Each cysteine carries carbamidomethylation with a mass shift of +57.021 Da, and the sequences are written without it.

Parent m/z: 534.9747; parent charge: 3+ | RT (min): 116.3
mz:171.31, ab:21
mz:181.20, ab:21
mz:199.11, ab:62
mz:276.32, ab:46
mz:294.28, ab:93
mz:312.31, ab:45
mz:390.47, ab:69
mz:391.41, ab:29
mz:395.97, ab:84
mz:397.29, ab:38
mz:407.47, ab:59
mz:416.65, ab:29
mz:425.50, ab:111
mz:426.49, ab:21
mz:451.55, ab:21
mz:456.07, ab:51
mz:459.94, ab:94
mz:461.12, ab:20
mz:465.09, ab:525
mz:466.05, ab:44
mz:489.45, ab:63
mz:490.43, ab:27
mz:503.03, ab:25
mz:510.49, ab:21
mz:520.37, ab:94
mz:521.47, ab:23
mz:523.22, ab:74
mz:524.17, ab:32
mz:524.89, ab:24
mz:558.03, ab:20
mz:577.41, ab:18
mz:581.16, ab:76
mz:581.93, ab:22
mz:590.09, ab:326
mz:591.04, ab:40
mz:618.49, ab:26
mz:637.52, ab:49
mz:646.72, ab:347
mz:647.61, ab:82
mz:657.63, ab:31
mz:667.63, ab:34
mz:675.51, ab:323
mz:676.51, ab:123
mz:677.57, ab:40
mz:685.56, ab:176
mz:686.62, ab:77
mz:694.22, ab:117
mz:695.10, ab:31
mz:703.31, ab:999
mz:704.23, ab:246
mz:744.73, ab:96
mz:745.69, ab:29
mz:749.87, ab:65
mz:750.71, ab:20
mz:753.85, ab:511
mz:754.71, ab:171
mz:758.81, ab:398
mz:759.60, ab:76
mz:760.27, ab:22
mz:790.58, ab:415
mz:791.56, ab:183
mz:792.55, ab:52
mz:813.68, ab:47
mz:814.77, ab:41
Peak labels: 618.49 (y5) | 675.51 (y6) | 465.09 (y12³⁺) | 744.73 (y13²⁺) | 397.29 (b3) | 676.51 (y6 isotope)
What it could be:
1. LPWQAAFIGKETLK picked at isotope +1 (45%)
Observed mass: 1601.902 Da (M+1 peak)

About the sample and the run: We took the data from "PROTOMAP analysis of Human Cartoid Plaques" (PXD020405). The sample is from Homo sapiens. 100 µg protein extract separated on 10% SDS-PAGE; each lane cut into 22 bands, in-gel trypsin digestion; label-free LC-MS/MS on LTQ or LTQ Orbitrap Velos. The sample: material: carotid atherosclerotic plaque tissue; clinical group: carotid atherosclerosis; method: SDS-PAGE in-gel tryptic digest, label-free LC-MS/MS; fraction: gel band 11. The proteins underwent trypsin digestion. Tandem mass spectra were obtained by CID. Fragments were measured at unit resolution, so match them within 0.5 m/z.